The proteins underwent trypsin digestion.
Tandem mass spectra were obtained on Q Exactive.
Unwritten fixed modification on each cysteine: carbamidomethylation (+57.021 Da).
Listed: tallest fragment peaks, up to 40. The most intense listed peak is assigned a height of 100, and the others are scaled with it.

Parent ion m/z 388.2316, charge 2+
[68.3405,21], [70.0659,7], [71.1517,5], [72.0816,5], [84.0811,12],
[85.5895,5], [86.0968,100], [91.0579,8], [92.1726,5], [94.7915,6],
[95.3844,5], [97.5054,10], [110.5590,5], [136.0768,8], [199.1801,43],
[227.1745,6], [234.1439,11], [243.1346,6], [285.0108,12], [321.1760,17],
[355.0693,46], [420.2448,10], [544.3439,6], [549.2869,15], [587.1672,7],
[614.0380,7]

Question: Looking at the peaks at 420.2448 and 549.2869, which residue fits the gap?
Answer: The interval measures 129.0421 and matches glutamate (E), residue mass 129.0426.

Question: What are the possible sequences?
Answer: LLEVSSK - 95%

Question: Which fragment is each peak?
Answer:
immonium L/I: 86.0968
a2: 199.1801
y3: 321.1760
y5: 549.2869
immonium K-NH3: 84.0811
y2: 234.1439
y4: 420.2448
internal LE: 243.1346
b2: 227.1745
immonium V: 72.0816

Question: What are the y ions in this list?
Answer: y2, y3, y4 and y5.

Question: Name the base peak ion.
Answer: The peak at m/z 86.0968 is the ion immonium L/I, which here means the immonium ion of leucine or isoleucine.

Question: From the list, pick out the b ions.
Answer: b2.

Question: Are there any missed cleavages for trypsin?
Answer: None.